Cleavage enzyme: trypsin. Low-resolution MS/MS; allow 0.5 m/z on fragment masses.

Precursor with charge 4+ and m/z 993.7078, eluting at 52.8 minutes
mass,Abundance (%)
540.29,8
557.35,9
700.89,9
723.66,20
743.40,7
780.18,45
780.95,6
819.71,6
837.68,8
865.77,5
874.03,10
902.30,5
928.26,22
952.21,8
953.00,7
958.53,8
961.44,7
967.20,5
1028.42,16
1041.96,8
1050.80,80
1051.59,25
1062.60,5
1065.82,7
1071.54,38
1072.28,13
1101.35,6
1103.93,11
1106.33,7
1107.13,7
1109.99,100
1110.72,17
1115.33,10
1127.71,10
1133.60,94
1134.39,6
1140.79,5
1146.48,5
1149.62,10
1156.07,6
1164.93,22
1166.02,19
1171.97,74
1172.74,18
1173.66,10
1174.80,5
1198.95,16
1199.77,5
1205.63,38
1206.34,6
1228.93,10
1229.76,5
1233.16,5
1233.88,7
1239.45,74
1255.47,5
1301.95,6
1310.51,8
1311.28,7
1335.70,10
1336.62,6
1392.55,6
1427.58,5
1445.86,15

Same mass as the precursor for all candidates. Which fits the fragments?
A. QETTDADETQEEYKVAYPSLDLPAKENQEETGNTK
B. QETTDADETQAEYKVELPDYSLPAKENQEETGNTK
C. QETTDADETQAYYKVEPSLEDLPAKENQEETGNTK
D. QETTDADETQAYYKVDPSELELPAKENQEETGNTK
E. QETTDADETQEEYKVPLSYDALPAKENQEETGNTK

Answer C: QETTDADETQAYYKVEPSLEDLPAKENQEETGNTK. Series b and y, matched ions: 15 for A, 14 for B, 26 for C, 21 for D and 14 for E.

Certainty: 99%
Peak identities: y10 (1149.62); y13 (1445.86); y13++ (723.66); y14++ (780.18); y15++ (837.68); y17++ (958.53); y19++ (1050.80); y19+++ (700.89); y20++ (1115.33); y21++ (1164.93); y22++ (1228.93); y23++ (1310.51); y23+++ (874.03); y27+++ (1028.42); y28+++ (1071.54); y29+++ (1109.99); y30+++ (1133.60); y31+++ (1171.97); y32+++ (1205.63); b5-H2O (557.35); b10-H2O (1101.35)